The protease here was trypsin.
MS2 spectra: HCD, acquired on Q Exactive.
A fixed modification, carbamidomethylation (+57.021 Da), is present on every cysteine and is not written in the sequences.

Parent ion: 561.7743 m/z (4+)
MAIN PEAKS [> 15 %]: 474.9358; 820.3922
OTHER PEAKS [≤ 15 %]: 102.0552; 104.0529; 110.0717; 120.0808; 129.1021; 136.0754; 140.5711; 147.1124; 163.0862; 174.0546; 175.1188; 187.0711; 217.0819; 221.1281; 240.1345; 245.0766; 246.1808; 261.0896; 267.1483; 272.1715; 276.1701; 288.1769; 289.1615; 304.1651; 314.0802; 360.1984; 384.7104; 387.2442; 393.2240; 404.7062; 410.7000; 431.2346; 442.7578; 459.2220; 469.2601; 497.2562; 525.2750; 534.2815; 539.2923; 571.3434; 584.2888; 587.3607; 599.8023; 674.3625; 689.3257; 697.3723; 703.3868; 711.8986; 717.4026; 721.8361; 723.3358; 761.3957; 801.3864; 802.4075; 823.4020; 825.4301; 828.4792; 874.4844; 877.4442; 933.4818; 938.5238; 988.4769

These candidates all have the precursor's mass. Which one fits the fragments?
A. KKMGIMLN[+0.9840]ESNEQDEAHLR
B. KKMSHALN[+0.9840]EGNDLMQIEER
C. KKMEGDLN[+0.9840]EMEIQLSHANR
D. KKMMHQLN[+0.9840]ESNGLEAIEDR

Final answer: C, KKMEGDLN[+0.9840]EMEIQLSHANR.

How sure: 99%
Fragment ions: 102.06 = imm(E) | 104.05 = imm(M) | 110.07 = imm(H) | 129.10 = b2²⁺ | 175.12 = y1 | 289.16 = y2 | 360.20 = y3 | 404.71 = y7-NH3²⁺ | 459.22 = b8²⁺ | 497.26 = y4 | 525.28 = y9-H2O²⁺ | 534.28 = y9²⁺ | 584.29 = y5 | 599.80 = y10²⁺ | 689.33 = b6 | 697.37 = y6 | 721.84 = y12²⁺ | 802.41 = b7 | 825.43 = y7